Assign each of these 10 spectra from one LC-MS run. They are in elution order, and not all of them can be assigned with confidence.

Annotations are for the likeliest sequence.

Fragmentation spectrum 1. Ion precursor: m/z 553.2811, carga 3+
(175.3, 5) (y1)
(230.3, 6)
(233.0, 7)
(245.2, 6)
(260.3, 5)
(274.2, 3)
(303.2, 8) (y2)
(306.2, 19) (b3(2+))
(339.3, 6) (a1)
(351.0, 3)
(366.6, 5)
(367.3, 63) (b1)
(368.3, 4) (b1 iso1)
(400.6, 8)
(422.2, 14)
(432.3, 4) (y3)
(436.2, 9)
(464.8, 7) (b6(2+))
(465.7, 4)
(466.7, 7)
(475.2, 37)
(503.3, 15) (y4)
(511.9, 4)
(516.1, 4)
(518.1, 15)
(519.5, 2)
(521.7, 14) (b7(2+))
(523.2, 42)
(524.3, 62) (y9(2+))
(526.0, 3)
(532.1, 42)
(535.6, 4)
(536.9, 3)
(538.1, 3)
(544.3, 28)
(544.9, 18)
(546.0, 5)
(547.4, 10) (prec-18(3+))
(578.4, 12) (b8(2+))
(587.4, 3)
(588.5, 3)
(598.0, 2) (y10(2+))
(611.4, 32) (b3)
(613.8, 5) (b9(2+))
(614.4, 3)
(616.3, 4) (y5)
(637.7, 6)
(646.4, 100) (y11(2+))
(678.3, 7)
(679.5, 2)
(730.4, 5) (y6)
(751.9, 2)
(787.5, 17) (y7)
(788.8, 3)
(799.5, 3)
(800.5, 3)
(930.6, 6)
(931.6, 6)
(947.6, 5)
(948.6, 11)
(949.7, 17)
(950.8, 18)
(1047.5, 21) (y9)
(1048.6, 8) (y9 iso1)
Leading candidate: [TMT6plex]-HPM[Oxidation]PYGNLAEQR (99%)

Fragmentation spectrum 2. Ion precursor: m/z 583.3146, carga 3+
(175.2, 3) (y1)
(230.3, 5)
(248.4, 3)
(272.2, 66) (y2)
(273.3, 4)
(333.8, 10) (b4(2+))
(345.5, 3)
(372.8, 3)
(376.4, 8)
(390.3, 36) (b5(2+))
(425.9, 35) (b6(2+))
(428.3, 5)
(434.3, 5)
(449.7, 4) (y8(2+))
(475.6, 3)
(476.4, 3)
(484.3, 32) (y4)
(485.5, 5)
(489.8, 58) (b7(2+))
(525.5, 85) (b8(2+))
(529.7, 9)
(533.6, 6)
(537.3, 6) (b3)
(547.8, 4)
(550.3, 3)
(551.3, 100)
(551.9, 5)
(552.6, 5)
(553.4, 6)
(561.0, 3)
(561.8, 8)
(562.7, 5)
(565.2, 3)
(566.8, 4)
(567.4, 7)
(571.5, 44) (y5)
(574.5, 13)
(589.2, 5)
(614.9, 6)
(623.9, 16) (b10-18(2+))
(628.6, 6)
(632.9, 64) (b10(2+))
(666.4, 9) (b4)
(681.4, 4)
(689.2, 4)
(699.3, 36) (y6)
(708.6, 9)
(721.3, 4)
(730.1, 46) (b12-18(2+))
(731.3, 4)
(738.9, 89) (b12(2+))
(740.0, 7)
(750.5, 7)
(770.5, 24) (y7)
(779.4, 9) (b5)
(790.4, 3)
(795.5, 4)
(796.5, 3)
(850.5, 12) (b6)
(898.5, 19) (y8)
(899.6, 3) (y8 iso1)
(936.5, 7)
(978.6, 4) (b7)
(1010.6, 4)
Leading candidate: [TMT6plex]-HAVELAQAQSPDPR (99%)

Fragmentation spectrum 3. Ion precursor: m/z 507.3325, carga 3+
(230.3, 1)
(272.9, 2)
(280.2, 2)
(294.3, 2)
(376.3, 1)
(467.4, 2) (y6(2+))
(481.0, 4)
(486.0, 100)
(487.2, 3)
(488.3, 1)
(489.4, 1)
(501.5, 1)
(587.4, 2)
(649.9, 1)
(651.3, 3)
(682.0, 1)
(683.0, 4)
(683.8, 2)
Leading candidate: [TMT6plex]-K[TMT6plex]PM[Oxidation]SLIK[TMT6plex] (90%)

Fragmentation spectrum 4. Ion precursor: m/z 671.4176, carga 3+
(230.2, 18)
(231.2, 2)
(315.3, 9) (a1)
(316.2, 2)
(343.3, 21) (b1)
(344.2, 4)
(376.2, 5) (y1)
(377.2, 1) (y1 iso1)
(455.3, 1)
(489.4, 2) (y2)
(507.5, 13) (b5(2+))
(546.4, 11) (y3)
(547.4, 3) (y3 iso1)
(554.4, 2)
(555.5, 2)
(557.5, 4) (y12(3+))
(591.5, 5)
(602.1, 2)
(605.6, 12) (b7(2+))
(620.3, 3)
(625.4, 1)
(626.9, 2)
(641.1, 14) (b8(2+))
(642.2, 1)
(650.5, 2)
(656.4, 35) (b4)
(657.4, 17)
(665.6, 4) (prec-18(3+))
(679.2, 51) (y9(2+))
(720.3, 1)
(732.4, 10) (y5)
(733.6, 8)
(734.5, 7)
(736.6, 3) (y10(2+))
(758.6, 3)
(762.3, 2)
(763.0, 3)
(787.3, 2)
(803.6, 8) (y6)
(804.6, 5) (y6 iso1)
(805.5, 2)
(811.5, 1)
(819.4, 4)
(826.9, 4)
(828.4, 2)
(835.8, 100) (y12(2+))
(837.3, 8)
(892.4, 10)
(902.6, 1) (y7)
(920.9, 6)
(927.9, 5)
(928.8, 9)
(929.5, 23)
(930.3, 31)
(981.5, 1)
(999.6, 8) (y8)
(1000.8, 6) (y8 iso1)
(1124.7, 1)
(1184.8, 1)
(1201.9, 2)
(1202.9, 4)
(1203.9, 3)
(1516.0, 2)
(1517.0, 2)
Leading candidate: [TMT6plex]-LPTDK[TMT6plex]PVAGEGLK[TMT6plex] (99%)

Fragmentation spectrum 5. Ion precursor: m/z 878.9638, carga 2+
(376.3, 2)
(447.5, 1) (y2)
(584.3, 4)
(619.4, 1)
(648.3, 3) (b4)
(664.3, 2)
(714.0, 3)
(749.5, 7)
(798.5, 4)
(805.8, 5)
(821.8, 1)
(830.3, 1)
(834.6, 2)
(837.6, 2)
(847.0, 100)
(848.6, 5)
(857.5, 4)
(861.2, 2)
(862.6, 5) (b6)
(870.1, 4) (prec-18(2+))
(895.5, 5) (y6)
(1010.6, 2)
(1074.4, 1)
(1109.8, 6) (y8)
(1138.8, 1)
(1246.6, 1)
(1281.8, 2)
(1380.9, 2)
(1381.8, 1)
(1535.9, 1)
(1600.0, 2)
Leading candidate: [TMT6plex]-M[Oxidation]VGDVDFETAAK[TMT6plex] (90%)

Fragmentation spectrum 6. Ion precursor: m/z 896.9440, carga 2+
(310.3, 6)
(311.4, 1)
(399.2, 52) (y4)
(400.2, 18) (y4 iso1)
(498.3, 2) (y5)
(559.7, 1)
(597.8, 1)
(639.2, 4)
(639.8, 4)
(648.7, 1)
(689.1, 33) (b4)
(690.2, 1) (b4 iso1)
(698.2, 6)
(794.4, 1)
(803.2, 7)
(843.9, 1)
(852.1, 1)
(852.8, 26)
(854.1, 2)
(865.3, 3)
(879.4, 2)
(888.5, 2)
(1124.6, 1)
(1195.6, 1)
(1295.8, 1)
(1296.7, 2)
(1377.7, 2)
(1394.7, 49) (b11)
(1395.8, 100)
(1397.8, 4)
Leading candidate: [TMT6plex]-NQC[Carbamidomethyl]GEASM[Oxidation]ATVPIVA (60%)

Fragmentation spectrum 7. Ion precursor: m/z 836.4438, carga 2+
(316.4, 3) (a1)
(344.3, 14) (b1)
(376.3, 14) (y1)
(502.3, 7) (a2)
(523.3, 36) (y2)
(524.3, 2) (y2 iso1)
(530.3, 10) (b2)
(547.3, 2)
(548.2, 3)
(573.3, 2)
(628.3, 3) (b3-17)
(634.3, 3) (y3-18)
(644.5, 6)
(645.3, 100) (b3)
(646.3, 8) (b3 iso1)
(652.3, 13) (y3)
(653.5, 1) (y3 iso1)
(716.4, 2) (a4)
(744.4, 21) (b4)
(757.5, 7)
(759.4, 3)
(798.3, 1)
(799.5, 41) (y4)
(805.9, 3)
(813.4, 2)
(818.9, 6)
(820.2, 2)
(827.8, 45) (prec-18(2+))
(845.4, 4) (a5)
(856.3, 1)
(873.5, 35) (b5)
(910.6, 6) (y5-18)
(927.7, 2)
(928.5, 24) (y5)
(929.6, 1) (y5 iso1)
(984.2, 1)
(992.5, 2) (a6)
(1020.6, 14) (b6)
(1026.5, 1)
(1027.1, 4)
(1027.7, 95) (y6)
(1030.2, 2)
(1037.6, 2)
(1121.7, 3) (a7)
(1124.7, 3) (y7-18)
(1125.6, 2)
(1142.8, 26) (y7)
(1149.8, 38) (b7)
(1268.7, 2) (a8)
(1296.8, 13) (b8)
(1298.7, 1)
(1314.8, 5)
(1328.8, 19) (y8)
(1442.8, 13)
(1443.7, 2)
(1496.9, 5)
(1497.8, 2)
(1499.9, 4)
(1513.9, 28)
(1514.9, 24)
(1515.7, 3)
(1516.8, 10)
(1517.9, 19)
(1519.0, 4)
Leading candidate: [TMT6plex]-NWDVEFEFK[TMT6plex] (99%)

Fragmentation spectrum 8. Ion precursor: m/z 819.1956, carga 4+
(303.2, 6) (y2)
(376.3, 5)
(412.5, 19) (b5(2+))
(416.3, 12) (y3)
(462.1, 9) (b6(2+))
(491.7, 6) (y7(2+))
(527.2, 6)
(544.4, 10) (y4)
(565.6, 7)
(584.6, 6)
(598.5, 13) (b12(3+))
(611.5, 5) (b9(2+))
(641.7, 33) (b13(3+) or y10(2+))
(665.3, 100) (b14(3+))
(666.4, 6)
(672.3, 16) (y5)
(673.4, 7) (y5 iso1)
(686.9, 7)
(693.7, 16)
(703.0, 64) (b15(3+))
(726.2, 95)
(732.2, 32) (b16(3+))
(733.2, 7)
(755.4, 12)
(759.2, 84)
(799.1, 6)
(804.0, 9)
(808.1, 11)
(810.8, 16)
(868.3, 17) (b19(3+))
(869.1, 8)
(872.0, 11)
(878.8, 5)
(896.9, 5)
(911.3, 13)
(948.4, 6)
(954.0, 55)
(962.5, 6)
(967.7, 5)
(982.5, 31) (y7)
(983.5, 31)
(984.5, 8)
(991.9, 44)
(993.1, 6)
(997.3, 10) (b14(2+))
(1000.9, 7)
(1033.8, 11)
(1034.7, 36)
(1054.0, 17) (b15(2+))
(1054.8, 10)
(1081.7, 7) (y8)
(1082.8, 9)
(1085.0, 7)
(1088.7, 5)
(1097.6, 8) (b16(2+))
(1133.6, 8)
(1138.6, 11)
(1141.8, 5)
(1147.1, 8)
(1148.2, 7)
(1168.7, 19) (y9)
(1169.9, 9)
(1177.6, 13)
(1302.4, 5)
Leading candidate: [TMT6plex]-DVLEHVALDK[TMT6plex]DVEALSVYM[Oxidation]QQLQR (99%)

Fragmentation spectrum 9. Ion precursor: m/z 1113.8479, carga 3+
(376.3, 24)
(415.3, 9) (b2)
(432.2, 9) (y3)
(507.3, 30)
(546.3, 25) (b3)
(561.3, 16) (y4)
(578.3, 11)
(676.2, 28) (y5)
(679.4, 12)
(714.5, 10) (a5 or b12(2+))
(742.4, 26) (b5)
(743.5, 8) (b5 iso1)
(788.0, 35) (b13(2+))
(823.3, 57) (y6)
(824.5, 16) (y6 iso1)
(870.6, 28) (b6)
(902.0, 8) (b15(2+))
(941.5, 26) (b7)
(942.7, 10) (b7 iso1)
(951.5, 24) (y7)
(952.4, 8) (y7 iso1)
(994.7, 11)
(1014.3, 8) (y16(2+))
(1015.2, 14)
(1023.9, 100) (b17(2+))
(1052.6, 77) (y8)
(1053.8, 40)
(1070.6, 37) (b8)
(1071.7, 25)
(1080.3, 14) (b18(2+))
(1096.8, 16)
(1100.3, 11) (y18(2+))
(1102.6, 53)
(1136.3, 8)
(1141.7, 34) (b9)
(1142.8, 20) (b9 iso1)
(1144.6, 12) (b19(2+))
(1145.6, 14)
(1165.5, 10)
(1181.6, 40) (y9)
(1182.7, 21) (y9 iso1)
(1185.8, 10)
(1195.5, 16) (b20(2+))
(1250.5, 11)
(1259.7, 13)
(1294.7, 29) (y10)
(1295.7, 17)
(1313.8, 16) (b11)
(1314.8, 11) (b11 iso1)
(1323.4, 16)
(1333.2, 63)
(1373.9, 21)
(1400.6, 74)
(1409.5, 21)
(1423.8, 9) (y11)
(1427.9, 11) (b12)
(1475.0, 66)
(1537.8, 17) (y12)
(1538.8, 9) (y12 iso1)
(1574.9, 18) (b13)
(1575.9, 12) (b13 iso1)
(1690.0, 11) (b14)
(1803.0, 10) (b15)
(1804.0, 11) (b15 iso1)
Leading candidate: [TMT6plex]-ANMPVQAEAGDNFDLNELETQFDEQER (99%)

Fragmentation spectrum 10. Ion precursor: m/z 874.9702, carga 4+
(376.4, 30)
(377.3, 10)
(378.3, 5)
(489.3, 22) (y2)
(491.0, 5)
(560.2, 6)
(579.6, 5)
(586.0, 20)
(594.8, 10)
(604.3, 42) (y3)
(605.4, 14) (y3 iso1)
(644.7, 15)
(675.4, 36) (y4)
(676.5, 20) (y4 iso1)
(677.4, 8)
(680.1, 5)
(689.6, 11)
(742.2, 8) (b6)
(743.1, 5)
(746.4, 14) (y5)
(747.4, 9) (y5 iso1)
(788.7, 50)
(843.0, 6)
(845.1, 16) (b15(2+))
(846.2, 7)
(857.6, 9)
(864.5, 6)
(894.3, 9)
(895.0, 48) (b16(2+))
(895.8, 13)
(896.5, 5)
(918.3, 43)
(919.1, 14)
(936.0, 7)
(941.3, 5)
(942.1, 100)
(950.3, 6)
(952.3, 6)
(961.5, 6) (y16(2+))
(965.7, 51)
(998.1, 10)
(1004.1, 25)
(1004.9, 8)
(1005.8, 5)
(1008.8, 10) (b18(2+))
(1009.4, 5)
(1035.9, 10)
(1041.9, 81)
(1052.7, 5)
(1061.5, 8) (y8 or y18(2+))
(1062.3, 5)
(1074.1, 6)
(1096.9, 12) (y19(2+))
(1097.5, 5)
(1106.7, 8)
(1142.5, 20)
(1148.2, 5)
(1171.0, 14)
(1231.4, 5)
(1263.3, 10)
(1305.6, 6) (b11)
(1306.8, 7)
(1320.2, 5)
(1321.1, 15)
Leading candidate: [TMT6plex]-GVVADAFETSVAQALVDLEHGPSDLAADLK[TMT6plex] (90%)

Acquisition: Biological source: Paratrimastix pyriformis. Sample details: material: cells; tmt channels: differential centrifugation subcellular fractions (LOPIT). Proteolysis: trypsin. Fragmentation by CID; spectra measured on Orbitrap Fusion. Expect fragment mass errors of up to 0.5 m/z.